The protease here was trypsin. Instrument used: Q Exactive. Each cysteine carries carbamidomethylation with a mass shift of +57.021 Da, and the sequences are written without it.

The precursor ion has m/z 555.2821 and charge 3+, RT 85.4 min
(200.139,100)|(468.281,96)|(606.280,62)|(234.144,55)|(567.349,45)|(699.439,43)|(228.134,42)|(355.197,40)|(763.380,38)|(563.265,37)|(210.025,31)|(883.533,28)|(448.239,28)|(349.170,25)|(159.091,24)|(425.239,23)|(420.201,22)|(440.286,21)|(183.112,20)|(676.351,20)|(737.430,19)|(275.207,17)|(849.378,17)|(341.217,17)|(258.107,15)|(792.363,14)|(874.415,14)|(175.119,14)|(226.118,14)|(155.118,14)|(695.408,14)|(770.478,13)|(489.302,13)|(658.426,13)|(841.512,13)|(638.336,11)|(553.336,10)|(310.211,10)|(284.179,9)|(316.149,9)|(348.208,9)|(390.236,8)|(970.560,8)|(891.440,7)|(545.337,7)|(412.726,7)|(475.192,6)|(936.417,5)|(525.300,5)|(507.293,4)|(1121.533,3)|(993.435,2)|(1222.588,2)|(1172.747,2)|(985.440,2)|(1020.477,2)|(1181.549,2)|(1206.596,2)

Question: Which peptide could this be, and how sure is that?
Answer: {"NILTTTEQSLDVDSK": "99%"}

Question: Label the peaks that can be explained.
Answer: a2 (200.139) | b2 (228.134) | y2 (234.144) | int SLD (316.149) | b3 (341.217) | y3 (349.170) | b4-17 (425.239) | y4 (448.239) | b5-18 (525.300) | y5 (563.265) | y6 (676.351) | y7 (763.380) | y8-17 (874.415) | y8 (891.440) | y9 (1020.477) | y10 (1121.533)